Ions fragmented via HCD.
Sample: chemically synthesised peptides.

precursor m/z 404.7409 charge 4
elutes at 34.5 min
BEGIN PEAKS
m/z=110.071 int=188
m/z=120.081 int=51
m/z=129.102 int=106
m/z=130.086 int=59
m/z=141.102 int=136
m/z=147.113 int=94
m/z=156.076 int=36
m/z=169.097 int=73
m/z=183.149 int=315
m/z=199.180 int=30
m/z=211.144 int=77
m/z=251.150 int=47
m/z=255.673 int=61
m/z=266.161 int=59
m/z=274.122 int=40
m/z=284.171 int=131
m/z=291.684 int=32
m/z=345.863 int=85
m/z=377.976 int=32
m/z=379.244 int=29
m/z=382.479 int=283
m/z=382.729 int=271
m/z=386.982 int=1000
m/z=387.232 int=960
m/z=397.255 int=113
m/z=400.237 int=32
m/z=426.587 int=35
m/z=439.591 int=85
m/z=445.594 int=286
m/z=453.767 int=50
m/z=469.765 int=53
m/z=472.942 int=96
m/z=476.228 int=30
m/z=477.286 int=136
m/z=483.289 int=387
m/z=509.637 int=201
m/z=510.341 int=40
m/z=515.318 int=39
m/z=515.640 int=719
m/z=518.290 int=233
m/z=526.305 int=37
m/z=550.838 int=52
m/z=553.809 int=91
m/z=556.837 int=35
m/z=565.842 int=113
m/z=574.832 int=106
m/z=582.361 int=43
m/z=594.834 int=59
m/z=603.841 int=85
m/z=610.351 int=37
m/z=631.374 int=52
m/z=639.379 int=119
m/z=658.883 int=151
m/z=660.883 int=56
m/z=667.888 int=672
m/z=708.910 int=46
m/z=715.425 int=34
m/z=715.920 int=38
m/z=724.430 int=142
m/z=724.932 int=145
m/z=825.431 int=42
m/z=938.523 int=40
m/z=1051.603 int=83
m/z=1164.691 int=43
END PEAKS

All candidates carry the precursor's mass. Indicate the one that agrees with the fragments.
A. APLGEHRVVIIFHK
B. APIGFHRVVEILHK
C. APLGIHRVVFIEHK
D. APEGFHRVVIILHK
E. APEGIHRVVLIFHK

APIGFHRVVEILHK, labeled B. The number of matched b and y ions is 10 for A, 16 for B, 11 for C, 11 for D and 6 for E.

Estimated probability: 0.99
Fragment matches: 110.071 is immonium H; 120.081 is immonium F; 129.102 is y1-H2O; 130.086 is y1-NH3; 141.102 is a2; 147.113 is y1; 169.097 is b2; 183.149 is int PI-CO; 211.144 is int PI; 251.150 is int LH; 255.673 is y4^2; 266.161 is y2-H2O; 284.171 is y2; 379.244 is y3-H2O; 386.982 is y13^4; 387.232 is y13^4 13C; 397.255 is y3; 400.237 is precursor-H2O^4; 426.587 is y10^3; 445.594 is y11^3; 483.289 is y12^3; 510.341 is y4; 515.640 is y13^3; 553.809 is b10^2; 556.837 is y9-H2O^2; 565.842 is y9^2; 610.351 is b11^2; 639.379 is y5; 658.883 is y11-H2O^2; 667.888 is y11^2; 715.425 is y12-H2O^2; 715.920 is y12-NH3^2; 724.430 is y12^2; 724.932 is y12^2 13C